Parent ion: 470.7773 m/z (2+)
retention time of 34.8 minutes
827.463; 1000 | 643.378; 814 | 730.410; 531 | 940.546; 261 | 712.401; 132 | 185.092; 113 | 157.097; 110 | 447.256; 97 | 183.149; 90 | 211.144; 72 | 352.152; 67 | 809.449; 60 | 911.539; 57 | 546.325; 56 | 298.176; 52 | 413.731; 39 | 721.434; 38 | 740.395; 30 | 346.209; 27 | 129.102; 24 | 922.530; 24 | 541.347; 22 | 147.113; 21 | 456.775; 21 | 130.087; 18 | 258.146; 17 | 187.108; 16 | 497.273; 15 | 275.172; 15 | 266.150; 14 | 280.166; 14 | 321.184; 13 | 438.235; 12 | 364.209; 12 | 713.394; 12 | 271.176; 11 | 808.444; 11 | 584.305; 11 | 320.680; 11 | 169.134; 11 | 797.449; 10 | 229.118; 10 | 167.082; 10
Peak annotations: y1-18 = 129.102; y1-17 = 130.087; y1 = 147.113; PS-28 internal = 157.097; PS-18 internal = 167.082; a2 = 183.149; PS internal = 185.092; b2 = 211.144; y2-17 = 258.146; y2 = 275.172; b3-18 = 280.166; b3 = 298.176; y3 = 346.209; y4 = 447.256; PVTAQ internal = 497.273; y5 = 546.325; y6 = 643.378; y7-18 = 712.401; y7 = 730.410; y8-18 = 809.449; y8 = 827.463; p = 940.546
Suggested sequence: LPSPVTAQK 0.99
Theoretical neutral mass: 939.5389 Da | Cleavages seen: 8 of 8 | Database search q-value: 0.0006 | Precursor neutral mass: 939.540 Da | Residues whose order the peaks leave open: none

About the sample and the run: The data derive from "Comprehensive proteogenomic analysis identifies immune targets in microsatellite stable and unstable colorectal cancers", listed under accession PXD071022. The sample is from Homo sapiens. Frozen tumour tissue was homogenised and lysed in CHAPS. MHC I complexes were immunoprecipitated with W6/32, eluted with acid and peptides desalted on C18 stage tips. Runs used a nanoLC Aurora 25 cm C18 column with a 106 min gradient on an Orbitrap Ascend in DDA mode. Experimental condition: material: primary tumor tissue (colon); clinical group: colorectal adenocarcinoma; extract: HLA class I peptides (W6/32 immunoprecipitation). Prep note: protease digestion skipped. Spectra were acquired on Orbitrap Ascend.